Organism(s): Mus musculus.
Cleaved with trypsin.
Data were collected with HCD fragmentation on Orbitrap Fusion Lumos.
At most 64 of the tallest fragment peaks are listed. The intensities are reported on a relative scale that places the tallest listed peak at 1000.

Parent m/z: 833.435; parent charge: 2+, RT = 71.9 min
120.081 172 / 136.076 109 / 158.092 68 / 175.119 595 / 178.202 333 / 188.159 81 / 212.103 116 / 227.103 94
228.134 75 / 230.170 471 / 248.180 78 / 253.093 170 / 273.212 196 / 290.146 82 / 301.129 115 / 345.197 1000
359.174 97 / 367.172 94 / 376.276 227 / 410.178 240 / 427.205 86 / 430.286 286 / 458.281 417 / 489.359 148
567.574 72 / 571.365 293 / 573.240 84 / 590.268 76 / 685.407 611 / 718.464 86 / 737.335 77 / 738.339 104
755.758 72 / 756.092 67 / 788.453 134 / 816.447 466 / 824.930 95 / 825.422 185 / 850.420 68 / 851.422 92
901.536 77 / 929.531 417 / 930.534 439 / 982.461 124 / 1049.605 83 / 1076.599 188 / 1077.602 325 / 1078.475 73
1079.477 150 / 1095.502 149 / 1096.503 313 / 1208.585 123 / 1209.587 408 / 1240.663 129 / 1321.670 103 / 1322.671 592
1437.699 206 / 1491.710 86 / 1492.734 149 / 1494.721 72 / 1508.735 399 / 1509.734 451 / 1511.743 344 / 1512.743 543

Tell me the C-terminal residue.
Arginine, i.e. R.

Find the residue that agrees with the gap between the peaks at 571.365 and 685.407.
Difference 114.042, in line with asparagine (N) (residue mass 114.043).

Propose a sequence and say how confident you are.
[TMT6plex]-DIINMLFYHDR 0.99

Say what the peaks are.
345.20: b1, 685.41: b4, 175.12: y1, 230.17: whole tag, 816.45: b5, 930.53: b6 isotope, 458.28: b2, 929.53: b6, 571.37: b3, 430.29: a2, 410.18: y3-NH3, 1076.60: b7, 120.08: immonium F, 253.09: int. HD, 1095.50: y8, 788.45: a5, 1208.59: y9, 301.13: int. YH, 136.08: immonium Y, 1321.67: y10, 359.17: int. INM, 427.21: y3, 573.24: y4-NH3, 290.15: y2, 901.54: a6, 737.34: y5, 590.27: y4, 228.13: int. IN, 1078.48: y8-NH3, 850.42: y6, 158.09: y1-NH3